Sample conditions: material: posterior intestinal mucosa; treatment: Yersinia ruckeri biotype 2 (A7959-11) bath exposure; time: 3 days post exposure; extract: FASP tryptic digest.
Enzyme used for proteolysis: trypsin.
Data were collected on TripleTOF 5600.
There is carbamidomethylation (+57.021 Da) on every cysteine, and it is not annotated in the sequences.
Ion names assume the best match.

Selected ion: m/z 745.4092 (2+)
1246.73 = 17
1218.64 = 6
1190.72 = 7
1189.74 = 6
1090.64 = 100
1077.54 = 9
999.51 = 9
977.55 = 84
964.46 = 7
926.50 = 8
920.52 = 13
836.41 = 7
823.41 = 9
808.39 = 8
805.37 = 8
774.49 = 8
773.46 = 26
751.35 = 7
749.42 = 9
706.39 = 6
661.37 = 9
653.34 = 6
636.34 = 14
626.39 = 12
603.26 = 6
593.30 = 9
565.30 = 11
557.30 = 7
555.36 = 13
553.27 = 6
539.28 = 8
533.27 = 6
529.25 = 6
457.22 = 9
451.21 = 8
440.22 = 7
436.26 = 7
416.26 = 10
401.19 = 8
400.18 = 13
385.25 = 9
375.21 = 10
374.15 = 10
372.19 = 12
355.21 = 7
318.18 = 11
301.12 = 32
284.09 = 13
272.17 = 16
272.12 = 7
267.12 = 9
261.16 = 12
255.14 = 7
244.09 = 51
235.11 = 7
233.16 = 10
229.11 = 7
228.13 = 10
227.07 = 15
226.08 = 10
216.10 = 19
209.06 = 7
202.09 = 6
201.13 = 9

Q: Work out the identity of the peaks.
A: a2 = 216.10; b2-H2O = 226.08; b2-NH3 = 227.07; b2 = 244.09; y2-NH3 = 255.14; y2 = 272.17; b3 = 301.12; y3 = 385.25; b4 = 400.18; y5 = 555.36; y6 = 626.39; y7 = 773.46; y8 = 920.52; y9 = 977.55; y10 = 1090.64; b12 = 1218.64; y12 = 1246.73

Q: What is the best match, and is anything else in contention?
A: NEGVLGFFAGLIPR
Match confidence: confident, 99%

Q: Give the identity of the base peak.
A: For m/z 1090.64, the assignment is y10: the last 10 residues (LGFFAGLIPR), charge 1+.

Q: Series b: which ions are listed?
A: b2, b3, b4 and b12.

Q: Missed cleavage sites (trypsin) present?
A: Count: 0.

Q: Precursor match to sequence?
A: Expected m/z 745.4117; deviation -3.4 ppm.